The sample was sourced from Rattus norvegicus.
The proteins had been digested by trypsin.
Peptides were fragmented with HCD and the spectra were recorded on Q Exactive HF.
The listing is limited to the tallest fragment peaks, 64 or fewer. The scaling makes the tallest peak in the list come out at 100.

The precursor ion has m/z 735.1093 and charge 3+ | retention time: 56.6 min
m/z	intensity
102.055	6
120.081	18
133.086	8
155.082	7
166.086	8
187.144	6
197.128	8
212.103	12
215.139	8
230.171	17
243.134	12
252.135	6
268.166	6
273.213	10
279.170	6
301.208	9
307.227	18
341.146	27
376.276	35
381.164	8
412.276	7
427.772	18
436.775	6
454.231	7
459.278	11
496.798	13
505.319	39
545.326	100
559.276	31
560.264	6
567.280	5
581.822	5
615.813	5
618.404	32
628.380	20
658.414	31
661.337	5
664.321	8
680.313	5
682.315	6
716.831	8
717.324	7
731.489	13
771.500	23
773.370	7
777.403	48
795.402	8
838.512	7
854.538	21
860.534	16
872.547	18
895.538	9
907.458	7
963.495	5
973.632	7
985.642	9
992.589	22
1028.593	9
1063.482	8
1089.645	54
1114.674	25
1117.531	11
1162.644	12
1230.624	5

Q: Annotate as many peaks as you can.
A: 628.380 y6; 838.512 y8 +PL; 895.538 y9 +G; 992.589 y10 +P; 496.798 y10++; 1089.645 y11 +P; 301.208 b1 +[TMT6plex]-A; 545.326 b3 +PF; 658.414 b4 +L; 771.500 b5 +L; 872.547 b6 +T; 985.642 b7 +L; 1114.674 b8 +E; 854.538 b6-H2O; 273.213 a1; 155.082 internal-PG; 187.144 internal-LT-CO; 197.128 internal-LT-H2O; 215.139 internal-LT; 243.134 internal-LE; 252.135 internal-PPG; 268.166 internal-GPL; 102.055 E immonium; 120.081 F immonium; 230.171 intact tag

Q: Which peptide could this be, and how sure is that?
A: [TMT6plex]-APFLLTLEPPGPLPLVSGR, 99%

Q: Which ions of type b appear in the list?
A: b1, b3, b4, b5, b6, b7 and b8.

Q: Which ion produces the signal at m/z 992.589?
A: m/z 992.589 is identified as y10, representing the last 10 residues (PGPLPLVSGR), charge 1+.

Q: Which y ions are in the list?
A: y6, y8, y9, y10 and y11.

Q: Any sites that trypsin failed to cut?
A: It has none.